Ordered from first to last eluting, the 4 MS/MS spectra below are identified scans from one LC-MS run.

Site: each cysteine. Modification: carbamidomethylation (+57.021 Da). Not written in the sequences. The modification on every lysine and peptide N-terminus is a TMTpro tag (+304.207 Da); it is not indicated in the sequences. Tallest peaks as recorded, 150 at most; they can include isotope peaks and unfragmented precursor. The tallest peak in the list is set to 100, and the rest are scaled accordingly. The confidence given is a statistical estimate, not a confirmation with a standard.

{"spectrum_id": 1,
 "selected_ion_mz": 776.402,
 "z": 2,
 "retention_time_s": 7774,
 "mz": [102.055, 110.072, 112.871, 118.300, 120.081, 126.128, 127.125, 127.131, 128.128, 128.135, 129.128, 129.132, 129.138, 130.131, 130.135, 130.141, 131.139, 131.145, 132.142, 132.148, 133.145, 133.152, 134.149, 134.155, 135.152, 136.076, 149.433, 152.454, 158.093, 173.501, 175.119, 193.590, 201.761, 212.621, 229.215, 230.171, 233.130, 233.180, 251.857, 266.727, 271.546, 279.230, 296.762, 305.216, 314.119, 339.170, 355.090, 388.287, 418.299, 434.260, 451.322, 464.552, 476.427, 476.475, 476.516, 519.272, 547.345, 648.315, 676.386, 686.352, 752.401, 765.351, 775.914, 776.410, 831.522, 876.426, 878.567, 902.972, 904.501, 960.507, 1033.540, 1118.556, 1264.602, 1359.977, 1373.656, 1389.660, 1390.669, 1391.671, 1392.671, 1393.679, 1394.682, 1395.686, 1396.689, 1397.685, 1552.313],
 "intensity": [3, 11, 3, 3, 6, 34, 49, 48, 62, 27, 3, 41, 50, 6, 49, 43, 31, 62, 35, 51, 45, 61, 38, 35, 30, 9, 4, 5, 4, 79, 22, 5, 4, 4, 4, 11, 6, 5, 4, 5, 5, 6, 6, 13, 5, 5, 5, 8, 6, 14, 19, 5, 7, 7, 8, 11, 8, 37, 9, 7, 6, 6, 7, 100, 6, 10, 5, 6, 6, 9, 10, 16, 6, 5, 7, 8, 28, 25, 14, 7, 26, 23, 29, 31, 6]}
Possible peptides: {"ELELDECALR": 0.99}
Matched intensity: 67%; Residues whose order the peaks leave open: L4-D5, C7-A8
Assigned peaks: immonium E (102.055); reporter ion (126.128); reporter ion (127.125); reporter ion (127.131); reporter ion (128.128); reporter ion (128.135); reporter ion (129.128); reporter ion (129.132); reporter ion (129.138); reporter ion (130.131); reporter ion (130.135); reporter ion (130.141); reporter ion (131.139); reporter ion (131.145); reporter ion (132.142); reporter ion (132.148); reporter ion (133.145); reporter ion (133.152); reporter ion (134.149); reporter ion (134.155); reporter ion (135.152); y1-NH3 (158.093); y1 (175.119); whole tag (305.216); b1 (434.260); y4 (519.272); b2 (547.345); y5 (648.315); b3 (676.386); parent++ (776.410); y7 (876.426); b5 (904.501); b6 (1033.540); y9 (1118.556); b8 (1264.602)

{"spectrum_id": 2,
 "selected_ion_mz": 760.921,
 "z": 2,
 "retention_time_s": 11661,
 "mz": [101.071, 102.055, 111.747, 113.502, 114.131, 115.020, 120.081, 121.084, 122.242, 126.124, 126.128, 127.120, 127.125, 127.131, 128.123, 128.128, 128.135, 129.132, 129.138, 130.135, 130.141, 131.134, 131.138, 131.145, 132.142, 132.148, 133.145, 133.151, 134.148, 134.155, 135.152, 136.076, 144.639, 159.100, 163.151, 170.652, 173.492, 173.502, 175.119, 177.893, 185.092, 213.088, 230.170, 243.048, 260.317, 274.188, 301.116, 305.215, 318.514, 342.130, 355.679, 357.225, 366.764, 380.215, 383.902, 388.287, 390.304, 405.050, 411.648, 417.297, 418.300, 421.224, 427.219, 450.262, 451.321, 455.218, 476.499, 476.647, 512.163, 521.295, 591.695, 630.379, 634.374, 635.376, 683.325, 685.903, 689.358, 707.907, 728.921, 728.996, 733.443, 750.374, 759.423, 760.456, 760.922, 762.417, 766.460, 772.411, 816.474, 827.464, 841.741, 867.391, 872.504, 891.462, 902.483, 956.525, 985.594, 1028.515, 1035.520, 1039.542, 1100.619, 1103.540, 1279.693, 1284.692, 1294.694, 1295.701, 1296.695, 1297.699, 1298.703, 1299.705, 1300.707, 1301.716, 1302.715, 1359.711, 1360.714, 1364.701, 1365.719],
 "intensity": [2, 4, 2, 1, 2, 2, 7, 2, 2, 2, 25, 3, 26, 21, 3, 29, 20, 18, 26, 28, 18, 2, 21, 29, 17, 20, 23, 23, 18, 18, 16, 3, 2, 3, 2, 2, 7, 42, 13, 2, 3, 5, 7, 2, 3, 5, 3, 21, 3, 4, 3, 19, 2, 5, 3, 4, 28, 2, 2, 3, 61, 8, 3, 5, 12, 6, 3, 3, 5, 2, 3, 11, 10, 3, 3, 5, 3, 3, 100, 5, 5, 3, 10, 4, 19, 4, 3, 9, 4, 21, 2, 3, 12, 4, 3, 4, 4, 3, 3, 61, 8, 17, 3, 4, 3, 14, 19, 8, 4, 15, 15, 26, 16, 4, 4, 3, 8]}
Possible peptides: {"IPDEIIDM(ox)VR": 0.99}
Matched intensity: 68%; Residues whose order the peaks leave open: P2-D3, E4-I5
Assigned peaks: immonium E (102.055); reporter ion (126.124); reporter ion (126.128); reporter ion (127.120); reporter ion (127.125); reporter ion (127.131); reporter ion (128.123); reporter ion (128.128); reporter ion (128.135); reporter ion (129.132); reporter ion (129.138); reporter ion (130.135); reporter ion (130.141); reporter ion (131.134); reporter ion (131.138); reporter ion (131.145); reporter ion (132.142); reporter ion (132.148); reporter ion (133.145); reporter ion (133.151); reporter ion (134.148); reporter ion (134.155); reporter ion (135.152); y1 (175.119); y2 (274.188); whole tag (305.215); PDE internal (342.130); y3-CH4SO (357.225); a1 (390.304); b1 (418.300); y3 (421.224); PDEI internal (455.218); b3 (630.379); PDEIID internal (683.325); parent-CH4SO++ (728.921); parent++ (760.922); y7-CH4SO (827.464); b5 (872.504); y7 (891.462); b6 (985.594); y9-CH4SO (1039.542); b7 (1100.619); y9 (1103.540)

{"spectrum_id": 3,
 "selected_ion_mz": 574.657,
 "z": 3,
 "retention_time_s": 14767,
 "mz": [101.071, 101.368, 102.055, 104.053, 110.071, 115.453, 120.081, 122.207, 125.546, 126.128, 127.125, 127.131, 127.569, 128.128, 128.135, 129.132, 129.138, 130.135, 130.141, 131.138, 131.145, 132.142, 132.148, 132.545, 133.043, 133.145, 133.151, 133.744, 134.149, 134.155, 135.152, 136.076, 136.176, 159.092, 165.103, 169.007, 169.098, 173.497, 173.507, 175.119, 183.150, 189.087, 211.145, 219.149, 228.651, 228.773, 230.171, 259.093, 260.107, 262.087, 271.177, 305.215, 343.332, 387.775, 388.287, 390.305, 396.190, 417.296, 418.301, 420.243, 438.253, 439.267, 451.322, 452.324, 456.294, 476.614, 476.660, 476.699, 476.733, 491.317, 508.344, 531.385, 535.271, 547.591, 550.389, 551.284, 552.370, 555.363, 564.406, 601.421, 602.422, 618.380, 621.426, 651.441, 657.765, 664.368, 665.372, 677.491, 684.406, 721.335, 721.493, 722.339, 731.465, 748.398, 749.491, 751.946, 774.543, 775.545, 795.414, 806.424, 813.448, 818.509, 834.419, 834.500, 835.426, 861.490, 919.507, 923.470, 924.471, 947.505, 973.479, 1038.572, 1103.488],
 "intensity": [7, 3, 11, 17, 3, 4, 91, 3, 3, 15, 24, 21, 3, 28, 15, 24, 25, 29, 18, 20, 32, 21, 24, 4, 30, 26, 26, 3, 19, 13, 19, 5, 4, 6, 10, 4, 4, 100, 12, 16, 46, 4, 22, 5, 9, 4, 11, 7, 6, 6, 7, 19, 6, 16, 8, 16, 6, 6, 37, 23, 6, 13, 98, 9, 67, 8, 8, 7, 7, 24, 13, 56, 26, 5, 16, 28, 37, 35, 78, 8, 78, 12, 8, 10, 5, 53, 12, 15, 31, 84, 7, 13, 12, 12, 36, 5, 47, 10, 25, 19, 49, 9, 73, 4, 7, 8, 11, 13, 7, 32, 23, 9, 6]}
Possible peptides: {"LIAFCEEVPALR": 0.99}
Matched intensity: 46%; Residues whose order the peaks leave open: P9-L11
Assigned peaks: immonium E (102.055); immonium F (120.081); reporter ion (126.128); reporter ion (127.125); reporter ion (127.131); reporter ion (128.128); reporter ion (128.135); reporter ion (129.132); reporter ion (129.138); reporter ion (130.135); reporter ion (130.141); reporter ion (131.138); reporter ion (131.145); reporter ion (132.142); reporter ion (132.148); immonium C(cam) (133.043); reporter ion (133.145); reporter ion (133.151); reporter ion (134.149); reporter ion (134.155); reporter ion (135.152); y1 (175.119); y4++ (228.651); y2-NH3 (271.177); whole tag (305.215); a1 (390.305); b1 (418.301); y4-NH3 (439.267); y4 (456.294); b2 (531.385); y5 (555.363); b3 (602.422); y6 (684.406); a4 (721.493); b4 (749.491); y7 (813.448); parent++ (861.490); y8 (973.479); b6 (1038.572)

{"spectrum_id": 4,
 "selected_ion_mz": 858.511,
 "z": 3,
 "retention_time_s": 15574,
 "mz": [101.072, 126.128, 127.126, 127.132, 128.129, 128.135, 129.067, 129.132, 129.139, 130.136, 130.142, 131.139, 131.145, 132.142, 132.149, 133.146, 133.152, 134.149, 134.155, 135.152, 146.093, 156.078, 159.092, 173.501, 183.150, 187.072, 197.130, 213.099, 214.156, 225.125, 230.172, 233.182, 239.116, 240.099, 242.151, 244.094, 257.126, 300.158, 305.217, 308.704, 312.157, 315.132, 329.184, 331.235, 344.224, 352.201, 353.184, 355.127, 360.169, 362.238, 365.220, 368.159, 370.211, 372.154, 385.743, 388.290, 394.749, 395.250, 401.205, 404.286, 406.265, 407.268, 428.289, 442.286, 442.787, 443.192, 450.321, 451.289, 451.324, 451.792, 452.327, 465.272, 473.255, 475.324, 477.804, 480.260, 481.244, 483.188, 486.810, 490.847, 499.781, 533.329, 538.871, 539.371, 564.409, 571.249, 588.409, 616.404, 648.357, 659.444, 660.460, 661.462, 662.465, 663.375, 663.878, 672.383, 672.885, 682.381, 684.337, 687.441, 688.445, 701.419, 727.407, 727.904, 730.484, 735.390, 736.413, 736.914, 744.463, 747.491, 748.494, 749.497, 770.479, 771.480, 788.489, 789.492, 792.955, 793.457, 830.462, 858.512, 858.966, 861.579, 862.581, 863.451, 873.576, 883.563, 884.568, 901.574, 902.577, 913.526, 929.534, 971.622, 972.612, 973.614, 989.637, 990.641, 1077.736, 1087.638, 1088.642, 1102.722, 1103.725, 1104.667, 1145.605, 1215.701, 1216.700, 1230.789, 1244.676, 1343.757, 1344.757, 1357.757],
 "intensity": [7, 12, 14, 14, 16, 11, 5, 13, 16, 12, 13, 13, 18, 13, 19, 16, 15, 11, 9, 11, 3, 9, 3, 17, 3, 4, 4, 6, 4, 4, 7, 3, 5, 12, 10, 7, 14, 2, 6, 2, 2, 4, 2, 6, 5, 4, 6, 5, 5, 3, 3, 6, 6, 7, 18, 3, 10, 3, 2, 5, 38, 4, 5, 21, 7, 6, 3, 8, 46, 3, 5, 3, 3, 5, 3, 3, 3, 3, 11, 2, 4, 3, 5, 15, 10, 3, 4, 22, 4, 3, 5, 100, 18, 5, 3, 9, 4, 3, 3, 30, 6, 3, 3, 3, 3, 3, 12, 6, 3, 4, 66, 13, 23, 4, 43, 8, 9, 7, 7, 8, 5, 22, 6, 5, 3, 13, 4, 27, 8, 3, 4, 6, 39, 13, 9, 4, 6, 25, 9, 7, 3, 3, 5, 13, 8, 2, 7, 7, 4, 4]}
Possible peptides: {"TPLATIADQQQLQLSPLK": 0.99}
Matched intensity: 73%; Residues whose order the peaks leave open: P2-L3
Assigned peaks: immonium Q (101.072); reporter ion (126.128); reporter ion (127.126); reporter ion (127.132); reporter ion (128.129); reporter ion (128.135); reporter ion (129.132); reporter ion (129.139); reporter ion (130.136); reporter ion (130.142); reporter ion (131.139); reporter ion (131.145); reporter ion (132.142); reporter ion (132.149); reporter ion (133.146); reporter ion (133.152); reporter ion (134.149); reporter ion (134.155); reporter ion (135.152); AD internal (187.072); QL-CO internal (214.156); QL internal (242.151); DQ internal (244.094); QQ internal (257.126); IAD internal (300.158); whole tag (305.217); ADQ internal (315.132); QLS internal (329.184); y3++ (331.235); QQL internal (370.211); DQQ internal (372.154); TIAD internal (401.205); b1 (406.265); b1 13C (407.268); ADQQ internal (443.192); y1 (451.324); y1 13C (452.327); a2 (475.324); y6-NH3++ (486.810); y2 (564.409); a3 (588.409); b3 (616.404); a4 (659.444); y3 (661.462); y3 13C (662.465); b4 (687.441); b4 13C (688.445); y4-H2O (730.484); y4 (748.494); y4 13C (749.497); b5-H2O (770.479); b5-H2O 13C (771.480); b5 (788.489); b5 13C (789.492); y11-NH3++ (792.955); y11-NH3++ 13C (793.457); parent+++ (858.512); y5 (861.579); y5 13C (862.581); a6 (873.576); b6-H2O (883.563); b6-H2O 13C (884.568); b6 (901.574); b6 13C (902.577); y6-H2O (971.622); b7 (972.612); b7 13C (973.614); y6 (989.637); y6 13C (990.641); b8 (1087.638); b8 13C (1088.642); y7 (1102.722); y7 13C (1103.725); b9 (1215.701); b9 13C (1216.700); y8 (1230.789); b10 (1343.757); b10 13C (1344.757)

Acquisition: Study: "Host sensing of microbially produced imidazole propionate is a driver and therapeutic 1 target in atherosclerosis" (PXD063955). This one is from Mus musculus. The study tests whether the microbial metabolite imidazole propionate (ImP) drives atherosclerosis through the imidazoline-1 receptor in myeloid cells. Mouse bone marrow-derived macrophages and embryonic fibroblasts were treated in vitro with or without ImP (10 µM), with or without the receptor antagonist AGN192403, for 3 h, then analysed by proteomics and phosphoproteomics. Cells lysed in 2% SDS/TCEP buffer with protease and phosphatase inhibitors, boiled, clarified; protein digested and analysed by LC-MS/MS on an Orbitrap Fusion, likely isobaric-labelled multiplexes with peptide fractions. Proteins were subjected to digestion with trypsin. Fragmentation was carried out by HCD, with Orbitrap Fusion as the instrument.